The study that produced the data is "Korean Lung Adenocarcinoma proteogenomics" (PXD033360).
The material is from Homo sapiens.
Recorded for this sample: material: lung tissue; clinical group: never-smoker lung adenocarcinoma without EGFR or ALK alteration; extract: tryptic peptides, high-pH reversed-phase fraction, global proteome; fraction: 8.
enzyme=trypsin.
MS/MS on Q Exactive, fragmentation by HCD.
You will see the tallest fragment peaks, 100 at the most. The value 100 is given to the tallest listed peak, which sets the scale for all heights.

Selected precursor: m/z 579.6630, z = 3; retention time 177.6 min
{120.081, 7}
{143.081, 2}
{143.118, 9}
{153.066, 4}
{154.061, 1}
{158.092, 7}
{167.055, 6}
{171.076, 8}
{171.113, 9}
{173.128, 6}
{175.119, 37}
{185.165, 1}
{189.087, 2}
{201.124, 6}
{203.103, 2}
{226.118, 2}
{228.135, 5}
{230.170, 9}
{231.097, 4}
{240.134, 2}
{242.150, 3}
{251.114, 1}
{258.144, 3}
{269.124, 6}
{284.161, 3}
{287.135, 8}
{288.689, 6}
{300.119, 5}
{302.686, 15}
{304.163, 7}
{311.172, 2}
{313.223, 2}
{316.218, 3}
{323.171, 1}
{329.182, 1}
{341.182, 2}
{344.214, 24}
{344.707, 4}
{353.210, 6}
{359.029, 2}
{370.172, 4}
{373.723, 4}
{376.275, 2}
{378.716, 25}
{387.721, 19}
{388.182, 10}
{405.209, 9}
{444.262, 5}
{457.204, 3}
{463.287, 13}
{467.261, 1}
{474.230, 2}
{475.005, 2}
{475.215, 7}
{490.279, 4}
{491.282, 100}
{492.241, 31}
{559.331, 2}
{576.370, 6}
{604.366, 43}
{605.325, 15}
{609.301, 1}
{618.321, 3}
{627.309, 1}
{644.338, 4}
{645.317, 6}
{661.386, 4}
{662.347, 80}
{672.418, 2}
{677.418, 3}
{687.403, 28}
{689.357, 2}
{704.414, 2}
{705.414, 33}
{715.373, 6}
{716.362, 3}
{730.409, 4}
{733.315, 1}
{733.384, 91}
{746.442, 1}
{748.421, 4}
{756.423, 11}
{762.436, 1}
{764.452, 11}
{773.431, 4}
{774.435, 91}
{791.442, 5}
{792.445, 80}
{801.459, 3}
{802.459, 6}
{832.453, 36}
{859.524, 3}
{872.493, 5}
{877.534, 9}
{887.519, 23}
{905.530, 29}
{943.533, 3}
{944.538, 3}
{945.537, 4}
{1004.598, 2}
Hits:
* [+229.1629]-NFLTSLVAGLSTER | 0.99
Molecular formula: C74[13C]4H130N19[15N]O24
Theoretical neutral mass: 1735.9671 Da
Precursor error: +0.0 ppm
Matched intensity: 82%
Cleavages seen: 13 of 13
From protein: E3 ubiquitin-protein ligase listerin (LTN1, O94822)
Protein positions: 384-397
Organism: Homo sapiens
Neutral mass: 1735.967 Da
Residues the ladder does not order: none
Matched peaks:
ion	m/z
y1 +R	175.119
y2 +E	304.163
y3 +T	405.209
y4 +S	492.241
y5 +L	605.325
y6 +G	662.347
y7 +A	733.384
y8 +V	832.453
y9 +L	945.537
b1 +[+229.1629]-N	344.214
b2 +F	491.282
b3 +L	604.366
b4 +T	705.414
b5 +S	792.445
b6 +L	905.530
b7 +V	1004.598
y1-NH3	158.092
y2-NH3	287.135
y3-NH3	388.182
y4-H2O	474.230
y4-NH3	475.215
y6-H2O	644.338
y6-NH3	645.317
y7-H2O	715.373
y7-NH3	716.362
b4-H2O	687.403
b5-H2O	774.435
b6-H2O	887.519
a1	316.218
a2	463.287
a3	576.370
a4	677.418
a5	764.452
a6	877.534
int(VA-CO)	143.118
int(TS-H2O)	171.076
int(VA)	171.113
int(SL-CO)	173.128
int(TS)	189.087
int(SL)	201.124
int(TE-CO)	203.103
int(VAG)	228.135
int(TE)	231.097
int(GLS-H2O)	240.134
int(AGL)	242.150
int(GLS)	258.144
int(AGLS)	329.182
Imm-F	120.081
intact tag	230.170